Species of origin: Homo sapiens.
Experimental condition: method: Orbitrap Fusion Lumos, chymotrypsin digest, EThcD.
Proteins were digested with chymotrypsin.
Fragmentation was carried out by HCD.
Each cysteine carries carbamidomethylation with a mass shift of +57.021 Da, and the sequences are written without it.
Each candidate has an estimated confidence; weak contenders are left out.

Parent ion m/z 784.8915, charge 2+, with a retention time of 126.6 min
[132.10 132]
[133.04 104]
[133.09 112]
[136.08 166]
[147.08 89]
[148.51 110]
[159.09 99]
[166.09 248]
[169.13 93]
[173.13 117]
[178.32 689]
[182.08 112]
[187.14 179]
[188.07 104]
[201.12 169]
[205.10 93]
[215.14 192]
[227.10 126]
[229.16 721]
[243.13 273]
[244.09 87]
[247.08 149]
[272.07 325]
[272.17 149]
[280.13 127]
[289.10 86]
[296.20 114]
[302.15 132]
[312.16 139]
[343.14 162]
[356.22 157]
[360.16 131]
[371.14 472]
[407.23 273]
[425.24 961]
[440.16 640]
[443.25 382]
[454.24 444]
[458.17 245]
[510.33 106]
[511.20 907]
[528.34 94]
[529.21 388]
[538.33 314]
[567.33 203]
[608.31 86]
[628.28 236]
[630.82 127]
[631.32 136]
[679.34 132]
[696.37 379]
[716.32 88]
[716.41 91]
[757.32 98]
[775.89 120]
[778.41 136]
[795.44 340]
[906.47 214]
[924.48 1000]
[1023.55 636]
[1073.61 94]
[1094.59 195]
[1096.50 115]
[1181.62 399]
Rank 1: QCVSAVEVEIHAGGL
Assignment confidence: 99%
PTMs: only the fixed ones
Chemical formula: C66H109N19O23S
Backbone bonds with an ion: 10 of 14
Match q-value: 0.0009
From protein: Monocyte differentiation antigen CD14 (CD14, P08571)
Protein positions: 50-64
Taxon: Homo sapiens
Observed mass: 1567.768 Da
Explained peaks: 132.10 = y1; 133.04 = imm. C(cam); 272.07 = b2-NH3; 289.10 = b2; 371.14 = b3-NH3; 454.24 = y5; 458.17 = b4-NH3; 529.21 = b5-NH3; 567.33 = y6; 628.28 = b6-NH3; 696.37 = y7; 757.32 = b7-NH3; 775.89 = parent-H2O^2; 795.44 = y8; 906.47 = y9-H2O; 924.48 = y9; 1023.55 = y10; 1094.59 = y11; 1181.62 = y12